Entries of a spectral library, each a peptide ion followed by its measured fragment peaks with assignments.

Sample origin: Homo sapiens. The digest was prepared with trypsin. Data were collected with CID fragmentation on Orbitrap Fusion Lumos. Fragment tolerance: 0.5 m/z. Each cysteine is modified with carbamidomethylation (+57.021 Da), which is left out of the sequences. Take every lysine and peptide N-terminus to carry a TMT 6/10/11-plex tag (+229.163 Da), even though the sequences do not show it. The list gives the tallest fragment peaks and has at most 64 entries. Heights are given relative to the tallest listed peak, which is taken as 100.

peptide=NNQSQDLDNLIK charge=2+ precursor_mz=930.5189
-----
344.13 <4.8%> b1+
376.16 <46.6%> y1+
458.10 <5.4%> b2+
489.28 <17.8%> y2+
558.22 <3.5%> a3+
586.17 <9.9%> b3+
602.36 <7.6%> y3+
645.29 <3.1%> a4+
673.16 <7.4%> b4+
686.21 <8.4%>
699.38 <6.0%> y4-NH3+
715.51 <3.1%>
716.34 <100.0%> y4+
717.40 <14.7%> y4+ isotope
773.14 <4.2%> a5+
801.22 <14.9%> b5+
802.24 <3.2%> b5+ isotope
831.37 <12.6%> y5+
852.39 <7.4%>
853.26 <4.6%>
898.34 <4.4%> b6-H2O+
899.27 <10.5%> b6-NH3+
907.98 <9.6%>
908.92 <12.7%>
912.61 <14.4%>
913.38 <16.5%>
915.04 <4.2%>
916.28 <64.6%> b6+
917.30 <11.9%> b6+ isotope
921.15 <13.3%>
921.78 <52.7%> precursor-H2O++
922.39 <18.3%> precursor-NH3++
944.42 <50.3%> y6+
945.37 <12.3%> y6+ isotope
1029.31 <12.5%> b7+
1059.47 <12.2%> y7+
1127.31 <7.7%> b8-NH3+
1144.38 <88.7%> b8+
1145.35 <22.6%> b8+ isotope
1187.42 <4.4%> y8+
1258.37 <14.9%> b9+
1259.35 <6.5%> b9+ isotope
1274.51 <13.2%> y9+
1275.51 <6.9%> y9+ isotope
1343.47 <3.9%> a10+
1371.44 <24.6%> b10+
1372.43 <6.8%> b10+ isotope
1385.69 <4.7%> y10-NH3+
1402.56 <4.4%> y10+
1467.54 <5.3%> b11-NH3+
1484.52 <39.9%> b11+
1485.47 <16.9%> b11+ isotope
1502.58 <4.7%>
1516.59 <7.8%> y11+
1517.50 <3.6%> y11+ isotope
1630.69 <7.2%>
1686.70 <4.0%>
1687.81 <3.6%>
1701.59 <3.2%>
1702.53 <6.5%>
1703.68 <11.8%>
1704.69 <21.5%>
1705.70 <21.9%>
1706.61 <4.6%>
-----
Est. probability: 0.99

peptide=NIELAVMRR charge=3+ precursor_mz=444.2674
-----
175.08 <18.4%> y1+
230.19 <4.8%>
271.12 <2.5%>
272.40 <2.5%>
281.26 <8.4%> y4++
288.11 <2.5%>
314.18 <2.8%>
316.74 <10.1%> y5++
331.19 <4.2%> y2+
343.25 <2.0%>
344.22 <7.4%> b1+
350.25 <4.5%>
359.37 <5.2%>
364.46 <2.7%>
370.67 <4.5%>
373.31 <100.0%> y6++
385.52 <3.0%>
393.52 <2.5%>
400.21 <2.7%>
402.18 <4.8%>
405.26 <2.2%>
416.26 <3.1%>
421.41 <2.1%>
422.34 <2.3%>
423.50 <2.0%>
426.23 <4.8%>
427.16 <3.8%>
428.13 <2.3%>
429.22 <8.3%>
430.24 <6.4%>
435.44 <9.6%> b6++
438.35 <14.4%>
457.23 <17.8%> b2+
458.15 <4.2%> b2+ isotope
462.19 <14.0%> y3+
494.40 <4.0%> y8++
542.91 <4.7%>
544.20 <15.8%> y4-NH3+
545.18 <3.8%> y4-NH3+ isotope
551.38 <4.6%>
558.24 <4.7%> a3+
561.24 <9.8%> y4+
564.89 <8.9%>
566.86 <7.4%>
571.21 <3.0%>
578.66 <40.7%> b8++
579.28 <16.9%>
585.43 <3.7%>
586.36 <86.2%> b3+
587.50 <70.7%>
588.22 <21.2%>
588.84 <6.8%>
590.26 <2.0%>
601.29 <4.3%>
615.22 <13.9%> y5-NH3+
616.31 <4.1%> y5-NH3+ isotope
632.20 <6.2%> y5+
657.44 <3.6%>
699.28 <20.0%> b4+
700.25 <4.1%> b4+ isotope
728.29 <4.8%>
770.28 <16.0%> b5+
771.31 <4.1%> b5+ isotope
869.36 <3.7%> b6+
-----
Est. probability: 0.99

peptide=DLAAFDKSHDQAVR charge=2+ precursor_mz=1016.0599
-----
345.14 <9.1%> y3+ or b1+
455.15 <4.8%> y4-H2O+
456.11 <4.8%> y4-NH3+
458.20 <6.0%> b2+
473.15 <43.3%> y4+
474.08 <4.4%> y4+ isotope
529.23 <11.2%> b3+
585.27 <29.4%> y8++
588.19 <6.0%> y5+
600.26 <8.3%> b4+
725.29 <5.7%> y6+
747.30 <7.3%> b5+
751.90 <5.3%> y11++
779.85 <7.1%> b10++
787.39 <6.4%> y12++
812.28 <8.3%> y7+
834.88 <5.9%>
843.89 <100.0%> y13++ or b11++
861.44 <5.2%>
862.28 <74.6%> b6+
863.19 <12.3%> b6+ isotope
879.38 <4.7%> b12++
928.15 <5.7%>
928.93 <14.8%> b13++
937.06 <16.0%>
937.89 <19.1%>
938.85 <10.0%>
967.10 <5.2%>
970.98 <5.4%>
976.87 <5.6%>
982.64 <6.0%>
983.63 <17.5%>
984.64 <4.4%>
985.78 <20.2%>
986.42 <4.6%>
997.99 <7.5%>
999.00 <4.5%>
1007.00 <22.1%> precursor-H2O++
1168.71 <4.2%>
1169.48 <74.7%> y8+
1170.43 <13.7%> y8+ isotope
1214.46 <7.3%>
1219.58 <6.9%> b7+
1284.50 <9.4%> y9+
1306.50 <4.5%> b8+
1431.60 <8.5%> y10+
1443.58 <4.8%> b9+
1502.56 <8.2%> y11+
1540.59 <3.4%> b10-H2O+
1557.97 <7.5%>
1558.64 <70.1%> b10+
1559.61 <17.9%> b10+ isotope
1573.61 <5.6%> y12+
1686.71 <11.5%> b11+ or y13+
1687.62 <3.9%>
1801.81 <3.6%>
1855.74 <3.2%>
1856.75 <13.6%> b13+
1857.78 <5.5%> b13+ isotope
1872.73 <6.3%>
1873.75 <7.3%>
1874.75 <7.4%>
1875.83 <9.9%>
1876.80 <7.0%>
-----
Est. probability: 0.99